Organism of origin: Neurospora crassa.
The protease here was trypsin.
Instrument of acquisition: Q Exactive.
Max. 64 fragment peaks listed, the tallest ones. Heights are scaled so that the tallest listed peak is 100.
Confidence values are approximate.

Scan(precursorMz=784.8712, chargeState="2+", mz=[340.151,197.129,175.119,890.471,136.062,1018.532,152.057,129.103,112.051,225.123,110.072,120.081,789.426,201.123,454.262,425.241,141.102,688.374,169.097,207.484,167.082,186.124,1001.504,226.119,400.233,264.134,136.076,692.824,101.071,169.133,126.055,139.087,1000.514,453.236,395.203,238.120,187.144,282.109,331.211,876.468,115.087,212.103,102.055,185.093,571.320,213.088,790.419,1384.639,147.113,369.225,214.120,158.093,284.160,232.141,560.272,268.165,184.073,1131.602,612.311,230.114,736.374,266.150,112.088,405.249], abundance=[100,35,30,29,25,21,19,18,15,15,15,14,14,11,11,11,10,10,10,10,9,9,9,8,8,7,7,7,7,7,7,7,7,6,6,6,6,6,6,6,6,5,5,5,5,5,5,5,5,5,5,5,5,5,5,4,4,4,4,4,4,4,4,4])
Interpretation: (ac)-S(ph)IDIQTTTQQGVR, very strong
Modifications: acetylation on the N-terminus and phosphorylation on S1 | Chemical formula: C61H106N19O27P | Precursor mass error: +2.2 ppm | Share of listed intensity explained: 39% | Measured neutral mass: 1567.728 Da | Order taken from the database: S1-D3, T8-Q10, G11-V12
Marked peaks: y1 at 175.12; y3 at 331.21; y6 at 688.37; y7 at 789.43; y8 at 890.47; y9 at 1018.53; y10 at 1131.60; y1-17 at 158.09; y9-18 at 1000.51; y9-17 at 1001.50; b2-98 at 225.12; b3-98 at 340.15; b4-98 at 453.24; Imm-Q at 101.07; Imm-R-17 at 112.09